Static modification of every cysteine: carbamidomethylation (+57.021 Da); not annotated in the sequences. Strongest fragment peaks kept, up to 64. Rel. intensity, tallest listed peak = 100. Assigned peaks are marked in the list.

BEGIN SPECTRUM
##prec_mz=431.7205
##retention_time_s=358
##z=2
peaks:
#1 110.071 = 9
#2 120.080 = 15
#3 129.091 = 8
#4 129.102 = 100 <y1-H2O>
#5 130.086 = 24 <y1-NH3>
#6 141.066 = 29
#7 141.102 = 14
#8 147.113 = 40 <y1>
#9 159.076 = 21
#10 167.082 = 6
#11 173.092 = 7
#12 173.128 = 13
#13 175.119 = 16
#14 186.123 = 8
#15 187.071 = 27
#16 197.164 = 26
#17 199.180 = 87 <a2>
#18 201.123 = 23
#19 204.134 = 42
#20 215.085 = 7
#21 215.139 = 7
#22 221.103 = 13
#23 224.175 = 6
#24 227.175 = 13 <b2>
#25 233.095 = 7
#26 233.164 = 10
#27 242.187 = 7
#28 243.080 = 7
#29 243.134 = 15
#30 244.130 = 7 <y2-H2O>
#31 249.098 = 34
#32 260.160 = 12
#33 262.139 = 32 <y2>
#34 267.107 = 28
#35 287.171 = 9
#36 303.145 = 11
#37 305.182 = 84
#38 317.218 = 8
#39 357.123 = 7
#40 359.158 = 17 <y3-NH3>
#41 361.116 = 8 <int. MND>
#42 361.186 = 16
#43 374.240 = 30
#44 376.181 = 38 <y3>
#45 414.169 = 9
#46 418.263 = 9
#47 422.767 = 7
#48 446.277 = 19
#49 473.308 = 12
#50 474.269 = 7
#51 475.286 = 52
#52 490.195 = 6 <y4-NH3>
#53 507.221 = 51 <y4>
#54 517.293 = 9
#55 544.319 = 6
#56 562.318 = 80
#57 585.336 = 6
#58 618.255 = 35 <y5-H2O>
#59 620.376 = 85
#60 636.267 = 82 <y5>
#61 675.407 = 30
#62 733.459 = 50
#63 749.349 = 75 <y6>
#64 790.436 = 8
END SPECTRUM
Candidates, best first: {"ILEMNDK": "45%", "LLEMNDK": "45%", "IIEMNDK": "5%"}
Neutral mass: 861.426 Da

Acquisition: The protease here was trypsin. Run on Orbitrap Fusion Lumos.